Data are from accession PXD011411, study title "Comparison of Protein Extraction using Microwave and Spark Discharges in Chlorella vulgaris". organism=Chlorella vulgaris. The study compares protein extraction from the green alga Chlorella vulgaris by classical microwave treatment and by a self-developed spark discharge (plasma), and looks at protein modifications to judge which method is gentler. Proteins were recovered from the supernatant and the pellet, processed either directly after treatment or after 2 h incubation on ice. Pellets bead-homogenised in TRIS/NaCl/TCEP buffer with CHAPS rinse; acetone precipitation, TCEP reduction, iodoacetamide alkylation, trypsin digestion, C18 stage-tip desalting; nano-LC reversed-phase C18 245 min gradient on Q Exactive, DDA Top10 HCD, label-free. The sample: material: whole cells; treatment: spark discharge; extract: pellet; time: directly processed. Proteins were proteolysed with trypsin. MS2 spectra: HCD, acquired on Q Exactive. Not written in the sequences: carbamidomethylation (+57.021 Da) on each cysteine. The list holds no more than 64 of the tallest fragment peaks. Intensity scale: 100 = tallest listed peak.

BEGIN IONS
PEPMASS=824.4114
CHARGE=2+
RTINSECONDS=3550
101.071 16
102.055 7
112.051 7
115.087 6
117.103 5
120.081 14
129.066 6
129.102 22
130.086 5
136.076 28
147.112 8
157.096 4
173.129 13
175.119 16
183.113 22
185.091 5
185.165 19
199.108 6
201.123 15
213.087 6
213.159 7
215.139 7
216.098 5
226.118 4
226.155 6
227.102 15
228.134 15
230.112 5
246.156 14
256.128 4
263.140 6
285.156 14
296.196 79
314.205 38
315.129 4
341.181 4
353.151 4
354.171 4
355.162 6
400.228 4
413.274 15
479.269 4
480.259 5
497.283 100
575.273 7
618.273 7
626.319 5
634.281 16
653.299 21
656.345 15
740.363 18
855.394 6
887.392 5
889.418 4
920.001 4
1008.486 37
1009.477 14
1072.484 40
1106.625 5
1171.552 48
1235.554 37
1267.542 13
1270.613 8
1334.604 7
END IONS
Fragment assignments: y1 at 175.119 | y2 at 246.156 | y4 at 400.228 | y5 at 497.283 | y6 at 626.319 | y7 at 740.363 | y8 at 887.392 | y10 at 1072.484 | y11 at 1235.554 | y11^2 at 618.273 | y12 at 1334.604 | b2 at 201.123 | b3 at 314.205 | b4 at 413.274 | y5-NH3 at 480.259 | y10-CH4SO at 1008.486 | y12-CH4SO at 1270.613 | b2-H2O at 183.113 | b3-H2O at 296.196 | a2 at 173.129 | int GA at 129.066 | int LV-CO at 185.165 | int EP-CO at 199.108 | int LV at 213.159 | int TL at 215.139 | int PGA at 226.118 | int EP at 227.102 | int VY at 263.140 | immonium Q at 101.071 | immonium E at 102.055 | immonium Y at 136.076
Ranked matches: {"VTLVYGQM(ox)NEPPGAR": "99%"}
PTMs: oxidation on M8
Formula: C71H114N20O23S
Error: -0.2 ppm
Share of listed intensity explained: 66%
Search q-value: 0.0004
Source protein: ATP synthase subunit beta (D9Q98_001519, A0A9D4U118)
Residues: 256-270
Order not shown by the fragments: V1-T2, G6-Q7, P12-G13